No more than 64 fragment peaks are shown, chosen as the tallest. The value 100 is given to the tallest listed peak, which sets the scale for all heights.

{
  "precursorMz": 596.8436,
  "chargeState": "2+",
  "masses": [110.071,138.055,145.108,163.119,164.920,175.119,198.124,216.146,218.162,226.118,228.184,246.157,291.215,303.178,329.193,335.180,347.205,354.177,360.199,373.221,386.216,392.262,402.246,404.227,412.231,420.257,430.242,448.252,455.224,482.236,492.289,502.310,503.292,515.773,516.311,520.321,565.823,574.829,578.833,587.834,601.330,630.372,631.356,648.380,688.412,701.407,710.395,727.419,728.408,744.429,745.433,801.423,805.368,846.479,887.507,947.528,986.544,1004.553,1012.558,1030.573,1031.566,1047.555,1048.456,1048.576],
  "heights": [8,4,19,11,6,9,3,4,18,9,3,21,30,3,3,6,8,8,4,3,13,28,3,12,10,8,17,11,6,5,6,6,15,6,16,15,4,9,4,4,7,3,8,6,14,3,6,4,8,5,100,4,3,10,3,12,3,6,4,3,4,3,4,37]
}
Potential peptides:
1. (itraq4)-TTTPQQTK(itraq4) - near certain
Modifications: an iTRAQ 4-plex tag on the N-terminus and an iTRAQ 4-plex tag on K8
Error: +2.0 ppm
Cleavages seen: 7 of 7
Protein: Methionine--tRNA ligase, cytoplasmic (Mars1, Q68FL6)
Position in protein: 359-366
Stretches of unproven order: none
Peak labels: 145.108 (intact tag), 198.124 (int. PQ-CO), 218.162 (a1), 226.118 (int. PQ), 246.157 (b1), 291.215 (y1), 329.193 (b2-H2O), 347.205 (b2), 354.177 (int. PQQ), 373.221 (y5++), 392.262 (y2), 420.257 (a3), 430.242 (b3-H2O), 448.252 (b3), 455.224 (int. TPQQ), 502.310 (y3-H2O), 503.292 (y3-NH3), 520.321 (y3), 587.834 (precursor-H2O++), 630.372 (y4-H2O), 631.356 (y4-NH3), 648.380 (y4), 727.419 (y5-H2O), 728.408 (y5-NH3), 745.433 (y5), 801.423 (b6), 846.479 (y6), 947.528 (y7)

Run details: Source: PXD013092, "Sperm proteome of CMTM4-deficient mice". Sample: Mus musculus. The sample: material: sperm; itraq mix: Cmtm4 knockout and wild type. Proteins were subjected to digestion with trypsin. Instrument | Q Exactive.